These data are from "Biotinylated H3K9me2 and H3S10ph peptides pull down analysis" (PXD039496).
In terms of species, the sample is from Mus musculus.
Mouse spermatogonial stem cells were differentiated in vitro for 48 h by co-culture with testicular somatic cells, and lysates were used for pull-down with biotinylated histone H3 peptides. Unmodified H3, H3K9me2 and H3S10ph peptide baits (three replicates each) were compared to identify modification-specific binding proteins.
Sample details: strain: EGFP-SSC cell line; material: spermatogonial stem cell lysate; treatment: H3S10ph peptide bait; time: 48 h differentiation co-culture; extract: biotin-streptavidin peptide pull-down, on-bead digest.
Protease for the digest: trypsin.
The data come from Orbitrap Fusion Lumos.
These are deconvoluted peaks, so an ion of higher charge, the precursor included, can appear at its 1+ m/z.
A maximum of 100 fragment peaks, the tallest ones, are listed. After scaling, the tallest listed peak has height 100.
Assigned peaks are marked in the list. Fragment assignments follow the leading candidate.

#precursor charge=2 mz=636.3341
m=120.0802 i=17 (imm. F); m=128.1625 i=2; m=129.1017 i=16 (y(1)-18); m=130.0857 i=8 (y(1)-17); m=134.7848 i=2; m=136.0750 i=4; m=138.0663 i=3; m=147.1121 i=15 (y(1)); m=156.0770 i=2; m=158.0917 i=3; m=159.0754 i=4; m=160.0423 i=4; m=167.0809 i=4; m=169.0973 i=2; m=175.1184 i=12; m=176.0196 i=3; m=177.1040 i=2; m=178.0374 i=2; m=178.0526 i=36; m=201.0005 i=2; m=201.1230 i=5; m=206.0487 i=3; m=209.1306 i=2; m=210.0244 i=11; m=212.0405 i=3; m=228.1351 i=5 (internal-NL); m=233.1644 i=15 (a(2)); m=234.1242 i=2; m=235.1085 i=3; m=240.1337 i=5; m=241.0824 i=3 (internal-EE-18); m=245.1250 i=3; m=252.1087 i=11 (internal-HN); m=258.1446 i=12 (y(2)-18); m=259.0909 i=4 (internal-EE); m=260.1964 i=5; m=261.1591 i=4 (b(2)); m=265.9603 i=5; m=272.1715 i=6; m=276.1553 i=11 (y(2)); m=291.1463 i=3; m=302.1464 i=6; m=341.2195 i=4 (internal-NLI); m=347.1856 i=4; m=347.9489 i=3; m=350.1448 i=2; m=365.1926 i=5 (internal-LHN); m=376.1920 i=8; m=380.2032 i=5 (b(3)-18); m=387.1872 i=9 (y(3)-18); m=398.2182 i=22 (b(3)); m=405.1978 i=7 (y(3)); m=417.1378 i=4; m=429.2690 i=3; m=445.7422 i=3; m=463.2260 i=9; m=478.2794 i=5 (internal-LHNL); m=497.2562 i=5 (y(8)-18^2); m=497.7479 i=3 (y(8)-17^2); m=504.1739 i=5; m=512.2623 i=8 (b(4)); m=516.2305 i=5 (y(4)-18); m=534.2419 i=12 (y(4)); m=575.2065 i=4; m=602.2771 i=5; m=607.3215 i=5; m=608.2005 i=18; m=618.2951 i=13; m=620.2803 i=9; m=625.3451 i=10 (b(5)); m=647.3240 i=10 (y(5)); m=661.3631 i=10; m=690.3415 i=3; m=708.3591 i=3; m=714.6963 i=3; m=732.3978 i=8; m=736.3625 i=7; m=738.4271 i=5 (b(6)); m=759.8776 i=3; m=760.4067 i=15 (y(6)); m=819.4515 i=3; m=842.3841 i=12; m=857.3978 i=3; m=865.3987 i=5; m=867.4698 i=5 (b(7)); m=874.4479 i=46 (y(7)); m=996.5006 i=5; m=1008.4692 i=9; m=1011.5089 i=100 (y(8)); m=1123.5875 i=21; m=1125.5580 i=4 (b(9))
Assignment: FLHNLIEEEK
P(correct): 0.99
Lower-ranked matches: none in contention
Mods: none | Elemental formula: C58H90N14O18 | Theoretical neutral mass: 1270.6558 Da | Precursor mass error: -1.7 ppm | Matched intensity: 54% | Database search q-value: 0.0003 | Protein's organism: Mus musculus | Measured neutral mass: 1270.654 Da